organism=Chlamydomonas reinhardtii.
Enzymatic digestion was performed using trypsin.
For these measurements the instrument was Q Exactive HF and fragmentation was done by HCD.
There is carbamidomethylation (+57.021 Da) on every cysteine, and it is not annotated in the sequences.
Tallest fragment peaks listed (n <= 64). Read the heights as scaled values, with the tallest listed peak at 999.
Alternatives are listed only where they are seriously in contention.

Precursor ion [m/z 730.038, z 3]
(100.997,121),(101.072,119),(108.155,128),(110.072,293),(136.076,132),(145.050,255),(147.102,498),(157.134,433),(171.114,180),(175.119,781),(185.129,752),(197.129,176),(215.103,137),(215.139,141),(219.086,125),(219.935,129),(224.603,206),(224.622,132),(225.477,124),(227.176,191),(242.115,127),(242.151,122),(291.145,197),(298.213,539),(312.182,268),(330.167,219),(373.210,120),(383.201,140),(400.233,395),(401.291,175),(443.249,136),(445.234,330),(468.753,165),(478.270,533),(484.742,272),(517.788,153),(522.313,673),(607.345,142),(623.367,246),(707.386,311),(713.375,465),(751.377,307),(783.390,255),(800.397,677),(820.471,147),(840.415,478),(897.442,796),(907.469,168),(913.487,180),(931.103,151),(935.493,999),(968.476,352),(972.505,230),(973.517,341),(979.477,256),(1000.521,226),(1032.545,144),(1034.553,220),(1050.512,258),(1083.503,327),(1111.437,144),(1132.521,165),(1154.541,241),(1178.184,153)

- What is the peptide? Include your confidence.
  - ALVGHGATLDVADAGGCTPLHR (very strong)

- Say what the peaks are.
  175.119 [y1] | 312.182 [y2] | 522.313 [y4] | 623.367 [y5] | 783.390 [y6] | 840.415 [y7] | 897.442 [y8] | 968.476 [y9] | 484.742 [y9++] | 1083.503 [y10] | 1154.541 [y11] | 185.129 [b2] | 478.270 [b5] | 707.386 [b8] | 820.471 [b9] | 935.493 [b10] | 1034.553 [b11] | 517.788 [b11++] | 383.201 [y6-H2O++] | 1050.512 [y21-NH3++] | 157.134 [a2] | 171.114 [int VA] | 197.129 [int TL-H2O] | 215.103 [int DV] | 215.139 [int TL] | 330.167 [int TLD] | 110.072 [imm H]

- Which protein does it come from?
  Uncharacterized protein (CHLRE_04g217908v5, A0A2K3DTD6), residues 818 to 839.

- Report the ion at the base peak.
  At m/z 935.493 the ion is b10, which denotes the first 10 residues (ALVGHGATLD), charge 1+.

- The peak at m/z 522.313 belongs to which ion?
  At m/z 522.313: y4, corresponding to the last 4 residues (PLHR), charge 1+.